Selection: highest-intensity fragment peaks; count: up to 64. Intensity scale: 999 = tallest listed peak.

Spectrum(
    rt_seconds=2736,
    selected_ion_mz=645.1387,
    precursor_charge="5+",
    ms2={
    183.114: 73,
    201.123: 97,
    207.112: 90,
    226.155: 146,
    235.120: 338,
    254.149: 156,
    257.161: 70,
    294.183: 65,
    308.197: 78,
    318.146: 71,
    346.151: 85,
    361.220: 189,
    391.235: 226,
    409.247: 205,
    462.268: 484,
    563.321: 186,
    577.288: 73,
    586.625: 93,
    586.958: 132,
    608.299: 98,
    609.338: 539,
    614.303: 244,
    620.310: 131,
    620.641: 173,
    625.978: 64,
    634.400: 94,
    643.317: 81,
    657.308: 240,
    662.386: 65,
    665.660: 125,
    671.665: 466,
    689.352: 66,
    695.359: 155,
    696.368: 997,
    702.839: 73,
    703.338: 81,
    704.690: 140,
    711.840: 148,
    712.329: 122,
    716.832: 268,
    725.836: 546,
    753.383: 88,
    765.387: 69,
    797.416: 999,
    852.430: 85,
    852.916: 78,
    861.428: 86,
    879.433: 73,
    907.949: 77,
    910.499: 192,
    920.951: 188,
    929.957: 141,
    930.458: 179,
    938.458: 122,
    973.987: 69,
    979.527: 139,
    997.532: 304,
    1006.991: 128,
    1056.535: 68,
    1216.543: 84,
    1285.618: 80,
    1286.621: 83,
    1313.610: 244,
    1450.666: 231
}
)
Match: HPEEM(+15.99)DRPHAPHPPLTPGVLSLTSFTSVR [fair, 65%]; alternatively HPEEMDRPHAPHPPLTP(+15.99)GVLSLTSFTSVR [speculative, 15%]
The peaks do not settle the modification site.
Interpreted peaks, taking the likeliest candidate: 183.114 int(LS-H2O), 201.123 int(LS), 235.120 b2+, 254.149 int(PGV), 257.161 y2-NH3+, 308.197 int(PPL), 346.151 b3-H2O+, 361.220 y3+, 409.247 int(PPLT), 462.268 y4+, 563.321 int(PPLTPG), 609.338 y5+, 696.368 y6+, 797.416 y7+, 910.499 y8+, 979.527 y9-H2O+, 997.532 y9+

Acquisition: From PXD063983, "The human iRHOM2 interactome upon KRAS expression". The origin of the sample is Homo sapiens. The sample: material: cells (anti-HA immunoprecipitate); genotype: HA-iRhom2 wild type; treatment: KRAS G12V expression; medium: DMEM high glucose with 10% FBS; extract: anti-HA pull-down, on-bead tryptic digest. The proteins underwent trypsin digestion. Spectra from Q Exactive, fragmentation method HCD.